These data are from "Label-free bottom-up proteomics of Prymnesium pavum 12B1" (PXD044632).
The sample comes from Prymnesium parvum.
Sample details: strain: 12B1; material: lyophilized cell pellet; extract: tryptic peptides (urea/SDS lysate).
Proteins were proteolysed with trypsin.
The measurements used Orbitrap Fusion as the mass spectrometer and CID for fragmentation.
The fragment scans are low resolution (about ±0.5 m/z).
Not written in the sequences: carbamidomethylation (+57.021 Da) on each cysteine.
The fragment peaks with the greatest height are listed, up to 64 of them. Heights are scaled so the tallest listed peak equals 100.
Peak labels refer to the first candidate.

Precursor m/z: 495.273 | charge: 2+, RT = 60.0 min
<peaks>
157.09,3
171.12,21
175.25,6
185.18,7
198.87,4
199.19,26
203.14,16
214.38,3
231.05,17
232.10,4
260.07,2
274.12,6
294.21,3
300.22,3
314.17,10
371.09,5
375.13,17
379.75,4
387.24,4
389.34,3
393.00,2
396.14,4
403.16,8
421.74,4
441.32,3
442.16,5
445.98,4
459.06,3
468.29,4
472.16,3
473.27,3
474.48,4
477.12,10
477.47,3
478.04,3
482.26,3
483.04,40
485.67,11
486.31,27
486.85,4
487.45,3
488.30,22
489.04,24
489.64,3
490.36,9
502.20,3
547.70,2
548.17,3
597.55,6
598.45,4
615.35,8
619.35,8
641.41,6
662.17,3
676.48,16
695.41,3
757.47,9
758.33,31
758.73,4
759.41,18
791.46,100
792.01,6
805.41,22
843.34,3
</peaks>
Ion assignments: 175.25 is y1 +R; 274.12 is y2 +V; 375.13 is y3 +T; 488.30 is y4 +L; 619.35 is y5 +M; 676.48 is y6 +G; 791.46 is y7 +D; 199.19 is b2 +VV; 314.17 is b3 +D; 502.20 is b5 +GM; 615.35 is b6 +L; 157.09 is y1-18; 171.12 is a2; 486.31 is p-18(2+)
Ranked matches: {"VVDGMLTVR": 0.99}
Formula: C42H76N12O13S | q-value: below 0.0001 | Organism: Prymnesium parvum | Order taken from the database: none